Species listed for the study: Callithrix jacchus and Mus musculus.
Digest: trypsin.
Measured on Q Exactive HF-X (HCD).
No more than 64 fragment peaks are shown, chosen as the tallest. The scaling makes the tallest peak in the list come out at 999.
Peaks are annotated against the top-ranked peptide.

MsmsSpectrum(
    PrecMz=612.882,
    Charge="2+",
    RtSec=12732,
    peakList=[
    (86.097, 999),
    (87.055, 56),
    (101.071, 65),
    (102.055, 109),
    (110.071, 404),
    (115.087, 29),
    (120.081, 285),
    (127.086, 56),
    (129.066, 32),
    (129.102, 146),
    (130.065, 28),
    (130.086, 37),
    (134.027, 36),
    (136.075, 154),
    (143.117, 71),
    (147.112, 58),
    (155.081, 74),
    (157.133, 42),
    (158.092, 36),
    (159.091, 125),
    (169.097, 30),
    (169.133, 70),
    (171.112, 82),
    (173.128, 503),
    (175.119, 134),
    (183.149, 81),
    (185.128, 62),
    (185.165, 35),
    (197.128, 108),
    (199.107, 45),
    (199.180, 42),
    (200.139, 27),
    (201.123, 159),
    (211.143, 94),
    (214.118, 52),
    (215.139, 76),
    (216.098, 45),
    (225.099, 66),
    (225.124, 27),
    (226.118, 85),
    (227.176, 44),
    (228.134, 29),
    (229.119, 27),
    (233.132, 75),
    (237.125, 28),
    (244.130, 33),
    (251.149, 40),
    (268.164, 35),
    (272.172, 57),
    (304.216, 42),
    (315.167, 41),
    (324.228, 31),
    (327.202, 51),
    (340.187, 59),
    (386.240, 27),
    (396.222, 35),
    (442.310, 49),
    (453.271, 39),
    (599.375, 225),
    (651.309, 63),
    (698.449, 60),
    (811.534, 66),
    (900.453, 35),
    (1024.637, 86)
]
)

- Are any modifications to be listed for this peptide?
  No, there is none to report.

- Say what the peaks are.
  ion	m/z
y1 +K	147.112
y5	599.375
y6 +V	698.449
y7 +L	811.534
y10 +GGV	1024.637
b2 +SI	201.123
b4 +GG	315.167
y1-H2O	129.102
y1-NH3	130.086
b5-H2O	396.222
a2	173.128
internal-GGV	214.118
internal-IGG	228.134
internal-IGGV	327.202
internal-PLE	340.187
internal-PLEL	453.271
immonium L/I	86.097
immonium E	102.055

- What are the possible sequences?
  SIGGVLVPLELK
ID confidence: 0.99

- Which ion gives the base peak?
  m/z 86.097 is labelled immonium L/I, which refers to the immonium ion of leucine or isoleucine.

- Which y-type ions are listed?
  y1, y5, y6, y7 and y10.

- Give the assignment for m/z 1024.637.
  Identity of m/z 1024.637: y10 - the last 10 residues (GGVLVPLELK), charge 1+.